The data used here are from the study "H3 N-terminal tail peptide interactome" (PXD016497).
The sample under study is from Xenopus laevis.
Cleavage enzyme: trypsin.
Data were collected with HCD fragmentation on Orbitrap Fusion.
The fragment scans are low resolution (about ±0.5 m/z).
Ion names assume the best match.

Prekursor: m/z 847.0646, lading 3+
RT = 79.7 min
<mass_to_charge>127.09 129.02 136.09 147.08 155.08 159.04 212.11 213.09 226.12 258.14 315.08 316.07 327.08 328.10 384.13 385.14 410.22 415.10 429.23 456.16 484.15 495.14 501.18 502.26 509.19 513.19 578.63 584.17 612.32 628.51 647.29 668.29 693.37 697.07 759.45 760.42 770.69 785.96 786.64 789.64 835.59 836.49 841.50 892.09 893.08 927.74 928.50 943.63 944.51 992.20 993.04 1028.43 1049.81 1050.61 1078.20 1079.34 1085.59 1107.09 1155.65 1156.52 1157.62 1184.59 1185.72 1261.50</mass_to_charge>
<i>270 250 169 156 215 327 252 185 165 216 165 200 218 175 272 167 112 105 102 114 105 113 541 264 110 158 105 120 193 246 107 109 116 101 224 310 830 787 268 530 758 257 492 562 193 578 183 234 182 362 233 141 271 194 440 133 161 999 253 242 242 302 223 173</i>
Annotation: 147.08 -> y1 +K, 501.18 -> y4 +PQE, 628.51 -> y10++, 785.96 -> y13++ +GEE, 835.59 -> y14++ +V, 892.09 -> y15++ +L, 927.74 -> y16++ +A, 992.20 -> y17++ +E, 1049.81 -> y18++ +D, 1078.20 -> y19++ +G, 770.69 -> y21+++ +PG, 789.64 -> y22+++ +G, 129.02 -> y1-H2O, 258.14 -> y2-H2O, 484.15 -> y4-NH3, 668.29 -> b7-H2O, 578.63 -> b12++ or y9++, 841.50 -> precursor-H2O+++, 159.04 -> immonium W
Potential peptides:
1) (ac)-MGPGGDEALVGEEVPRDWTPQEK (prob. 99%)
Modifications: acetylation on the N-terminus; Error: +0.9 ppm; Share of listed intensity explained: 45%; Backbone bonds with an ion: 12 of 22; Precursor neutral mass: 2538.172 Da